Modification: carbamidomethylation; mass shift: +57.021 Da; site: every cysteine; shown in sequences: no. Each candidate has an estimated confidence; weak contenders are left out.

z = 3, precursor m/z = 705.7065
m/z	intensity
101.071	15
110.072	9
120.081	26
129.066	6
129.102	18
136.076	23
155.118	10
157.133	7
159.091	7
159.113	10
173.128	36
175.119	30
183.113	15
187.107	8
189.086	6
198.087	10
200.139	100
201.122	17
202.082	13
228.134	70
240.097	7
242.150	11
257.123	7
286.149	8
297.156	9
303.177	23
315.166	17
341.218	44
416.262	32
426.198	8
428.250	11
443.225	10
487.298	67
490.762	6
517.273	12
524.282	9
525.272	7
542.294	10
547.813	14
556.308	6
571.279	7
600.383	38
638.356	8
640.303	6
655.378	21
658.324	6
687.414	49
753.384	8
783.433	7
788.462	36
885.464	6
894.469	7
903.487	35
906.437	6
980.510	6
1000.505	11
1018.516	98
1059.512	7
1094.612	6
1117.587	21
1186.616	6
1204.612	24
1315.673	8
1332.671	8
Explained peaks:
y1 +R	175.119
y2 +Q	303.177
y3 +I	416.262
y4 +A	487.298
y5 +L	600.383
y6 +S	687.414
y7 +T	788.462
y8 +D	903.487
y9 +D	1018.516
y10 +V	1117.587
y11 +S	1204.612
y12 +Q	1332.671
b2 +NL	228.134
b3 +I	341.218
b4 +S	428.250
b5 +N	542.294
b6 +L	655.378
b7 +Q	783.433
y2-NH3	286.149
y9-H2O	1000.505
y12-NH3++	658.324
b5-H2O	524.282
b6-NH3	638.356
b8-NH3	894.469
b9-H2O	980.510
a2	200.139
int SV-CO	159.113
int IS-CO	173.128
int IS-H2O	183.113
int SV	187.107
int TS	189.086
int IS	201.122
int SN	202.082
int LQ	242.150
int QQ	257.123
int ISN-H2O	297.156
int ISN	315.166
int SNLQ	443.225
imm. Q	101.071
Top candidate: NLISNLQQSVDDTSLAIQR, probability 0.99
Modifications: none
Chemical formula: C88H151N27O33
Mass error: +0.4 ppm
Backbone bonds with an ion: 17 of 18
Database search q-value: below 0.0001
Measured neutral mass: 2114.098 Da
Order taken from the database: N1-L2

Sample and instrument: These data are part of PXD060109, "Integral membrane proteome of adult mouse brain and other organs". Organism(s): Mus musculus. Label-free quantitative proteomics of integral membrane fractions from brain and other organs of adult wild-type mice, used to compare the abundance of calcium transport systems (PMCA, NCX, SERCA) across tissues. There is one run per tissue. Membrane preparations extracted with 100 mM Na2CO3 pH 11, pellets solubilized in ComplexioLyte91, short SDS-PAGE, in-gel tryptic digestion; nanoLC C18 reversed-phase, LTQ Orbitrap XL (also Q Exactive HF-X), label-free quantification. Sample details: genotype: wild type; material: bladder; extract: integral membrane fraction (carbonate-extracted); time: adult. Protease for the digest: trypsin.